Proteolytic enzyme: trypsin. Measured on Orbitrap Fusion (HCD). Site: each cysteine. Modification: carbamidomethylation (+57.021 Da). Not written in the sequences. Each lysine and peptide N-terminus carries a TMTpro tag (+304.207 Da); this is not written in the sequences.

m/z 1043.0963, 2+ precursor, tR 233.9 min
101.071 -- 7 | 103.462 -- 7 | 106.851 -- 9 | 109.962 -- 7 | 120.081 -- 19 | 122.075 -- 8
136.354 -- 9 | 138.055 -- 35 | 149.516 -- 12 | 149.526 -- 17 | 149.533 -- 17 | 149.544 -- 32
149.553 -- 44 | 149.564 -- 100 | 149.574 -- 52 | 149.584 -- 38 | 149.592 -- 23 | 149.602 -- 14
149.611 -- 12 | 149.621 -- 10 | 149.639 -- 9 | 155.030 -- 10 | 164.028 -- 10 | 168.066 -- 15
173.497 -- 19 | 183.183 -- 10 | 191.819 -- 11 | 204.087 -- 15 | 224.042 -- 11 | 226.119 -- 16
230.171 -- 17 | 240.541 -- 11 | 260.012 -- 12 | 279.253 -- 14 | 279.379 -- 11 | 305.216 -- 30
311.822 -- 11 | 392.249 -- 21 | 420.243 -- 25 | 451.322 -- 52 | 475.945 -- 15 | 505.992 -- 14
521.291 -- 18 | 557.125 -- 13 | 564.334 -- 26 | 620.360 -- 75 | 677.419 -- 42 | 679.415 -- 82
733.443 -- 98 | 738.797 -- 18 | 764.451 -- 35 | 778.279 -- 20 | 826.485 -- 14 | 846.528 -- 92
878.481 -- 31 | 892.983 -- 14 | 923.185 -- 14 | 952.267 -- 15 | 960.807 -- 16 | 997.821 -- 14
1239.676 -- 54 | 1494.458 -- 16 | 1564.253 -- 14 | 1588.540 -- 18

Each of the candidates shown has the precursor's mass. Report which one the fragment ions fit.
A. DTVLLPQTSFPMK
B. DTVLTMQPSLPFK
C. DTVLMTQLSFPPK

Answer: A (DTVLLPQTSFPMK). The number of matched b and y ions is 9 for A, 5 for B and 5 for C.

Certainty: high
Labelled peaks:
mz,ion
733.443,b4+
846.528,b5+
679.415,y3+
620.360,b3+
1239.676,y8+
451.322,y1+
305.216,intact tag
420.243,b1+
392.249,a1+
120.081,imm(F)
521.291,b2+
826.485,y4+
101.071,imm(Q)